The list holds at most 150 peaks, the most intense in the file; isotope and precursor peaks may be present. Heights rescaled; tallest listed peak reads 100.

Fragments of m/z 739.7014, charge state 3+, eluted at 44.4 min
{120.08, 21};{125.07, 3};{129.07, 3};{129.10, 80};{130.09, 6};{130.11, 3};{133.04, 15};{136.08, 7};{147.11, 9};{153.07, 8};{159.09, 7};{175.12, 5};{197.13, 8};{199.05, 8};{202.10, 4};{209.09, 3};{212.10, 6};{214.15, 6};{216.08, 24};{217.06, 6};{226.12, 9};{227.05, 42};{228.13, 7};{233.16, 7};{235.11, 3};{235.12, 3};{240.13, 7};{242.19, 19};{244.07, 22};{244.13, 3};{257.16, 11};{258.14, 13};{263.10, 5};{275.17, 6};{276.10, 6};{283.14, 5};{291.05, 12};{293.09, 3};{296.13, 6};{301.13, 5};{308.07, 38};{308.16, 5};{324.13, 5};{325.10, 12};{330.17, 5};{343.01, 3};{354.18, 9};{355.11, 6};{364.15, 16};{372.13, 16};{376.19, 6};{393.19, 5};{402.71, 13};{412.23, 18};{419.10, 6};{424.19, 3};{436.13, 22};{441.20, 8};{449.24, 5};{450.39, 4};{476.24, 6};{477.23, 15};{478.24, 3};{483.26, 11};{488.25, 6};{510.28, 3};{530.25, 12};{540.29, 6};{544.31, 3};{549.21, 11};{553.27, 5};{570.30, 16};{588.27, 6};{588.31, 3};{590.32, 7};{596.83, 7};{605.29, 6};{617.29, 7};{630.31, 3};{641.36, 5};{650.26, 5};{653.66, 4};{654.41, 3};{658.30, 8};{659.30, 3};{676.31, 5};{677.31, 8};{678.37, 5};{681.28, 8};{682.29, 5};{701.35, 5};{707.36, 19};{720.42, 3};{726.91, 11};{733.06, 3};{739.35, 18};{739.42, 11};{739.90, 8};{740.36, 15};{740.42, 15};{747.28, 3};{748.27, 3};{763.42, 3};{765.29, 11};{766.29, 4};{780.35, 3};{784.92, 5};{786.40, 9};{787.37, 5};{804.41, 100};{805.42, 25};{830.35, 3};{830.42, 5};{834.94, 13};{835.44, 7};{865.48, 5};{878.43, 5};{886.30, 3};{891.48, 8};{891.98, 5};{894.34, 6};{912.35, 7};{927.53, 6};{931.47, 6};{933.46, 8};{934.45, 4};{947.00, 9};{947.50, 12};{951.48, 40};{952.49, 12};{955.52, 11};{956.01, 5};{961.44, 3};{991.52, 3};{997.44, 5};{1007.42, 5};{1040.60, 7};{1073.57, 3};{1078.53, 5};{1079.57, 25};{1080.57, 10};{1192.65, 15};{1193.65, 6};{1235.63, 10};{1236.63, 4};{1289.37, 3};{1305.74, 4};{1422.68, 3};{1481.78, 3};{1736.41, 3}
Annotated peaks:
147.11,y1 +K
275.17,y2 +Q
412.23,y3 +H
483.26,y4 +A
570.30,y5 +S
707.36,y6 +H
354.18,y6^2+
804.41,y7 +P
402.71,y7^2+
951.48,y8 +F
476.24,y8^2+
1079.57,y9 +K
540.29,y9^2+
1192.65,y10 +L
596.83,y10^2+
1305.74,y11 +I
726.91,y12^2+ +F
834.94,y14^2+ +TD
891.48,y15^2+ +L
955.52,y16^2+ +Q
308.07,b2 +C(cam)M(ox)
436.13,b3 +Q
549.21,b4 +L
650.26,b5 +T
765.29,b6 +D
912.35,b7 +F
129.10,y1-H2O
130.09,y1-NH3
257.16,y2-H2O
258.14,y2-NH3
553.27,y5-NH3
786.40,y7-H2O
787.37,y7-NH3
933.46,y8-H2O
947.00,y16-NH3^2+
244.07,b2-CH4SO
372.13,b3-CH4SO
419.10,b3-NH3
747.28,b6-H2O
748.27,b6-NH3
894.34,b7-H2O
961.44,b8-CH4SO
1007.42,b8-H2O
133.04,a1
235.11,DF-CO internal
235.12,PH internal
242.19,LK internal
263.10,DF internal
276.10,M(ox)Q internal
296.13,HSA internal
330.17,LTD internal
364.15,TDF internal
376.19,DFI internal
393.19,PHSA internal
424.19,SAHQ internal
477.23,LTDF internal
510.28,KFPH internal
530.25,PHSAH internal
658.30,PHSAHQ internal
120.08,immonium F
130.11,y1-H2O isotope
478.24,LTDF internal isotope
659.30,PHSAHQ internal isotope
766.29,b6 isotope
805.42,y7 isotope
835.44,y14^2+ isotope
891.98,y15^2+ isotope
934.45,y8-H2O isotope
947.50,y16-NH3^2+ isotope
952.49,y8 isotope
956.01,y16^2+ isotope
1080.57,y9 isotope
1193.65,y10 isotope
Interpretation: C(cam)M(ox)QLTDFILKFPHSAHQK, confident, 99%
Mods: carbamidomethylation on C1 and oxidation on M2
Chemical formula: C99H153N27O27S2
Theoretical neutral mass: 2216.0871 Da
Precursor error: -2.1 ppm
Cleavages seen: 16 of 17
Organism: Homo sapiens
Order taken from the database: C1-M2

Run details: Taxonomy: Homo sapiens. Peptides were produced with trypsin as the protease. Fragment ions were generated by HCD.